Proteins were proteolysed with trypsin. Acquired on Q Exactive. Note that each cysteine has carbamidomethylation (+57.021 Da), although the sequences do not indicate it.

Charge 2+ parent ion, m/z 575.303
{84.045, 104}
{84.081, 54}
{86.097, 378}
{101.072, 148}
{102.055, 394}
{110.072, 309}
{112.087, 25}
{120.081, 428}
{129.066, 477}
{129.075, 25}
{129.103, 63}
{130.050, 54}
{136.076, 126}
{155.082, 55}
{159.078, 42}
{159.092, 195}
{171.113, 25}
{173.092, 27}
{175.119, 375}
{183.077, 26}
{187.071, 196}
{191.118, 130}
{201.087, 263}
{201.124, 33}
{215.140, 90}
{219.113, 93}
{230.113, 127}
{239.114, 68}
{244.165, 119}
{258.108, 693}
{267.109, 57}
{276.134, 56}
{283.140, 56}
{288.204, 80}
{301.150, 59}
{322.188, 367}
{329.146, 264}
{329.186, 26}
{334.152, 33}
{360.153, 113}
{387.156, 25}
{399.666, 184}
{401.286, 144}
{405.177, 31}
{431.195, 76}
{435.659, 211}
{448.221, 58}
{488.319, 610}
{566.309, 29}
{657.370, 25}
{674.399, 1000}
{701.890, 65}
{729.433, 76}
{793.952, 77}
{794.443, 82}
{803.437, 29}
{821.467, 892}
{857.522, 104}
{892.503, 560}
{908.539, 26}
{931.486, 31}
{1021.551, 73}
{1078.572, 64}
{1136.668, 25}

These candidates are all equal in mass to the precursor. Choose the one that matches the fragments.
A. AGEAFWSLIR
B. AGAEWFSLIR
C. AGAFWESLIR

Best fit: A

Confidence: secure, 99%
Matched peaks: 84.045 = immonium E-18, 86.097 = immonium L/I, 101.072 = a2, 102.055 = immonium E, 112.087 = immonium R-17, 120.081 = immonium F, 129.066 = b2, 159.078 = int GE-28, 159.092 = immonium W, 173.092 = int EA-28, 175.119 = y1, 183.077 = int EA-18, 187.071 = int GE, 191.118 = int AF-28, 201.087 = int EA, 201.124 = int SL, 219.113 = int AF, 230.113 = a3, 258.108 = b3, 288.204 = y2, 301.150 = a4, 329.146 = b4, 329.186 = y5-17^2, 401.286 = y3, 405.177 = int GEAF, 488.319 = y4, 657.370 = y5-17, 674.399 = y5, 821.467 = y6, 892.503 = y7, 1021.551 = y8, 1078.572 = y9